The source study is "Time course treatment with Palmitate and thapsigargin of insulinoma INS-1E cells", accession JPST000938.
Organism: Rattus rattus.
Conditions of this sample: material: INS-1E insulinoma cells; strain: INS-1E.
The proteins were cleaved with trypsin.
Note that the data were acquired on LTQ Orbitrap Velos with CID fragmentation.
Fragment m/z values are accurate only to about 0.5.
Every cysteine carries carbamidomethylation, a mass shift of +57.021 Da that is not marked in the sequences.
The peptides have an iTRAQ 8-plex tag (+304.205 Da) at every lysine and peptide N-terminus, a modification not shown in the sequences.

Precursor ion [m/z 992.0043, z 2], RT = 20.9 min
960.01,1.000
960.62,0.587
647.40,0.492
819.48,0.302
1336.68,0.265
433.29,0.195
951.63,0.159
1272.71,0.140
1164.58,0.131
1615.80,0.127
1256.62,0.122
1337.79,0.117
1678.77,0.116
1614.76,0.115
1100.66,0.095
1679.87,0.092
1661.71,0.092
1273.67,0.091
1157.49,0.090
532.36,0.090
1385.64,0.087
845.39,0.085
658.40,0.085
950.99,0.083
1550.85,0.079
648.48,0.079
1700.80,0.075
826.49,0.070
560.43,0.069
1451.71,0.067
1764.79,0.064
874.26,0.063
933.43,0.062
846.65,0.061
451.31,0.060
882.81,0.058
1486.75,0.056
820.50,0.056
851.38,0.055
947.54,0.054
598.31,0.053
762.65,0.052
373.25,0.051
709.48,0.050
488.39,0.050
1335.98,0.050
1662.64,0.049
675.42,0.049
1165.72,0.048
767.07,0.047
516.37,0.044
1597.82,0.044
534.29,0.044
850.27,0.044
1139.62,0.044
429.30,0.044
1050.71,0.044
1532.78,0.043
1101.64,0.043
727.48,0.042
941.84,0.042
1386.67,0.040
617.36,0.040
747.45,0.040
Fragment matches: 451.31 (y1+) | 598.31 (y2+) | 727.48 (y3+) | 826.49 (y4+) | 1050.71 (y6+) | 1164.58 (y7+) | 1336.68 (y9+) | 1451.71 (y10+) | 1550.85 (y11+) | 433.29 (b1+) | 532.36 (b2+) | 647.40 (b3+) | 819.48 (b5+) | 933.43 (b6+) | 1157.49 (b8+) | 1256.62 (b9+) | 1385.64 (b10+) | 709.48 (y3-H2O+) | 1139.62 (b8-H2O+) | 648.48 (b3+ 13C) | 820.50 (b5+ 13C) | 1165.72 (y7+ 13C) | 1337.79 (y9+ 13C) | 1386.67 (b10+ 13C)
First choice: QVDGDNSHVEM[Oxidation]K [confident]
Monoisotopic mass: 1981.9989 Da
Error: -2.4 ppm
Matched intensity: 39%
Backbone bonds with an ion: 9 of 11
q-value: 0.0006
Residues the ladder does not order: G4-D5, S7-H8